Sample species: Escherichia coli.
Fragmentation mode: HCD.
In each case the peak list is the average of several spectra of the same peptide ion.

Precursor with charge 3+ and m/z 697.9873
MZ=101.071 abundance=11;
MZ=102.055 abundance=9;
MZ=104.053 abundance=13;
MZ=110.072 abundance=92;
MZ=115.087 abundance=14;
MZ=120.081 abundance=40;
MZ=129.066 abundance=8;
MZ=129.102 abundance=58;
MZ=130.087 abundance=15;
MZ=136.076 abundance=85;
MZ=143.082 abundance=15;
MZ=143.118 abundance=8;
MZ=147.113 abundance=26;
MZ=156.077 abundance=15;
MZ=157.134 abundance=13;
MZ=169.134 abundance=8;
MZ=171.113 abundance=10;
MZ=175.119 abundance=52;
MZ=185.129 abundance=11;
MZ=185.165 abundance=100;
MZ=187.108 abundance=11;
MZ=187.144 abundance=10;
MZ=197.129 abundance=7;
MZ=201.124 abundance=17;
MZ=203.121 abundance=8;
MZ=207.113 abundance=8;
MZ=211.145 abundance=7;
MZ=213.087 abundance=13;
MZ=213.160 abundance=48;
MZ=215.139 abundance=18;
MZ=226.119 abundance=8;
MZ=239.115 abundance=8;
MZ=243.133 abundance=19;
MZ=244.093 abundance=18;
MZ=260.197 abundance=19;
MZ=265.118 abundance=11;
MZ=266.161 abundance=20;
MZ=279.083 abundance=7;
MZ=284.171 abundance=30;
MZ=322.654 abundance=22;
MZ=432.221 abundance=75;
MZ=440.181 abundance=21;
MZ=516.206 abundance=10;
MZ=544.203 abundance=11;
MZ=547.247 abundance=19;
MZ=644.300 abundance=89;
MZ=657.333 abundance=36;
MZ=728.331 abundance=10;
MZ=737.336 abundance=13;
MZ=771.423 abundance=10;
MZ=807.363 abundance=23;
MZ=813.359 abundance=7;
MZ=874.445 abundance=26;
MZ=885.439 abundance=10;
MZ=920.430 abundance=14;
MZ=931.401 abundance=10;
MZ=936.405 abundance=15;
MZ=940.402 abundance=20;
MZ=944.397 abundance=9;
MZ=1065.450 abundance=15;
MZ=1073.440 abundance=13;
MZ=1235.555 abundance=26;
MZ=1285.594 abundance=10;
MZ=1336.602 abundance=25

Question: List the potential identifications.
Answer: {"VLMGSMHTGLEEYPDGAER": 0.99}

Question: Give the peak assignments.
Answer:
- a(2), 185.165
- H immonium, 110.072
- y(6), 644.300
- Y immonium, 136.076
- y(4), 432.221
- y(1), 175.119
- b(2), 213.160
- y(11), 1235.555
- y(12), 1336.602
- y(7), 807.363
- y(6)(2+), 322.654
- y(17)(2+), 940.402
- y(5), 547.247
- LE internal, 243.133
- LE-28 internal, 215.139
- DGA internal, 244.093
- y(8), 936.405
- y(9), 1065.450
- PD internal, 213.087
- M immonium, 104.053
- y(13)(2+), 737.336
- GA-28 internal, 101.071
- b(12), 1285.594
- y(17)-18(2+), 931.401
- y(13)-18(2+), 728.331
- GL internal, 171.113
- E immonium, 102.055
- GL-28 internal, 143.118
- HT internal, 239.115
- GA internal, 129.066

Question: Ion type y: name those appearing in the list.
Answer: y1, y4, y5, y6, y7, y8, y9, y11, y12, y13 and y17.

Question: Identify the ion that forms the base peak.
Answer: Assignment for m/z 185.165: a(2), i.e. the first 2 residues (VL), charge 1+, minus CO.

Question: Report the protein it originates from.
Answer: 2,4-dienoyl-CoA reductase [(2E)-enoyl-CoA-producing] (fadH, P42593), residues 21 to 39.